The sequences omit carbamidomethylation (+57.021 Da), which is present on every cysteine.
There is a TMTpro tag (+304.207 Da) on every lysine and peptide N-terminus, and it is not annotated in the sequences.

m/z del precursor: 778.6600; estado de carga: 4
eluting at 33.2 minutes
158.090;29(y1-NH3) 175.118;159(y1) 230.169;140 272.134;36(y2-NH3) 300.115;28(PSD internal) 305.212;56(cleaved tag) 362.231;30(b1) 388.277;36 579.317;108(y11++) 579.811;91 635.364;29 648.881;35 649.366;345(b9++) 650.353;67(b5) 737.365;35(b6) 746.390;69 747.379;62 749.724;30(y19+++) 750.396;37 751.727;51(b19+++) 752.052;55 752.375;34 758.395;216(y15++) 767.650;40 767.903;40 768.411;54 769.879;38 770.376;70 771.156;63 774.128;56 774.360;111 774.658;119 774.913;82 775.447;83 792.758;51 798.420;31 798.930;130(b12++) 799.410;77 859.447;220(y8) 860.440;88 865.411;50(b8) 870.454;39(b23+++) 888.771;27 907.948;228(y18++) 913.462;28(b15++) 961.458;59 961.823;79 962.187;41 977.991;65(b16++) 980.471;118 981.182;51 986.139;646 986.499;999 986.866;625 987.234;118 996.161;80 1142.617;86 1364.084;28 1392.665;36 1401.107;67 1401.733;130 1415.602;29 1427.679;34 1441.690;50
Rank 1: GSSGGSGAKPSDAASEAARPATSTLNR [strong, 90%]
Theoretical neutral mass: 3110.6202 Da
Precursor error: -3.0 ppm
Explained intensity: 28%
Order taken from the database: S2-G5, G7-A8, P10-D12, A13-S15, A17-R19, P20-S23, T24-N26

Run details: The study's record names Homo sapiens and Bos taurus. Experimental condition: strain: Expi293; material: cell line tryptic peptides; treatment: Tris quench. Proteins were digested with trypsin. How were the spectra acquired? On Orbitrap Ascend, using HCD.